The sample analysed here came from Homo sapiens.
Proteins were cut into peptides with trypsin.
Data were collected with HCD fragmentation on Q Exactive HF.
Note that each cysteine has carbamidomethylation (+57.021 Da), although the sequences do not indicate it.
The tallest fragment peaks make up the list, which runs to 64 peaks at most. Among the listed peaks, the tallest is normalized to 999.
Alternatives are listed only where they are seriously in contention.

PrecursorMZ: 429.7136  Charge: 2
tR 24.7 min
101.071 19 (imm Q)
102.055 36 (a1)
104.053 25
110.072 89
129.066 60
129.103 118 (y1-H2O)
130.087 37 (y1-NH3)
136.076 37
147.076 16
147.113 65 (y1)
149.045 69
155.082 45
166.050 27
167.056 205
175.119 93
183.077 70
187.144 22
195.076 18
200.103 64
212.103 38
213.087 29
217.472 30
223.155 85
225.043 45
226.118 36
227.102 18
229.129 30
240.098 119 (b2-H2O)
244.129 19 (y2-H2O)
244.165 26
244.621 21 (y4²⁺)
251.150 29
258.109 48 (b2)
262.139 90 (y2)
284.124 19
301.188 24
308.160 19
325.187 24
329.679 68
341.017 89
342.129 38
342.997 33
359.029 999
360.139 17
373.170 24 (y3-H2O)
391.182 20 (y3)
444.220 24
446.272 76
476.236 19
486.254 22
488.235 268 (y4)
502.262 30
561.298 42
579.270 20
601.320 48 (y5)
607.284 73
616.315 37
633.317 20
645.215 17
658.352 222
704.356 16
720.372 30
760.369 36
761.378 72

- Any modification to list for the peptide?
  None to report.

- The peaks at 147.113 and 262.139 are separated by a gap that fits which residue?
  Gap 115.026: aspartate (D), residue mass 115.027.

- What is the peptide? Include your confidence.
  EQIPEDK [99%]

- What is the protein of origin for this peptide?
  Plasma membrane calcium-transporting ATPase 3 (ATP2B3, Q16720), residues 563 to 569.

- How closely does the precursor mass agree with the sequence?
  Against the calculated m/z of 429.7138, the error is -0.5 ppm.